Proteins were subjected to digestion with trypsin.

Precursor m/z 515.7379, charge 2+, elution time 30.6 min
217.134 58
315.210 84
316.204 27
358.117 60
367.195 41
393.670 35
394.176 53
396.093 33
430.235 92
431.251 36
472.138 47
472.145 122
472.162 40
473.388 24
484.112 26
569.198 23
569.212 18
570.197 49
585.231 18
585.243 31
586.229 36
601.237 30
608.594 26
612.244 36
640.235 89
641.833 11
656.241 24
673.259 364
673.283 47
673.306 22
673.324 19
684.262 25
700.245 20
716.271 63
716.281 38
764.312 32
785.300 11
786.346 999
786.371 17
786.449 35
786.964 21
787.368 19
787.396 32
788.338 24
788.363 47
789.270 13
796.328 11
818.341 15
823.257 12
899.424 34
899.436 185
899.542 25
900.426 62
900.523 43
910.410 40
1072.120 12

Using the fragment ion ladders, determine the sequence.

For the precursor at m/z 515.7379 in charge state 2+, the neutral mass is 1029.461 Da.

y ions read from the C-terminal end; the starting point is water plus a proton (19.018):
y? 430.235: +411.217 = an open gap
y? 673.259: +243.024 = Y(+79.97)
y? 786.346: +113.087 = L/I
y? 899.424: +113.078 = L/I
From the final y ion to the whole peptide (MH+): 131.04 = M

b ladder as read from the N-terminus, with a proton (1.007) as the base:
b? 601.237: +600.230 = an open gap
b? 716.271: +115.034 = D
MH+ - H2O - last b ion: 296.19 = an open gap

Together the steps give MLLY[+79.9663]D(296.19 Da), with each open stretch written as its mass. L is written for L/I.

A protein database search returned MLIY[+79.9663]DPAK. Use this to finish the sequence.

PAK accounts for the 296.19 gap (calc. 296.185).
Calculated mass 1029.461 Da; observed 1029.461 Da.

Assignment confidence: firm
Matched peaks: a2 217.134, y6++ 393.670, y4 430.235, int(IY[+79.9663]D) 472.145, int(IY[+79.9663]DP) 569.198, int(LIY[+79.9663]D) 585.231, b4 601.237, y5-NH3 656.241, y5 673.259, b5 716.271, y6 786.346, y7 899.424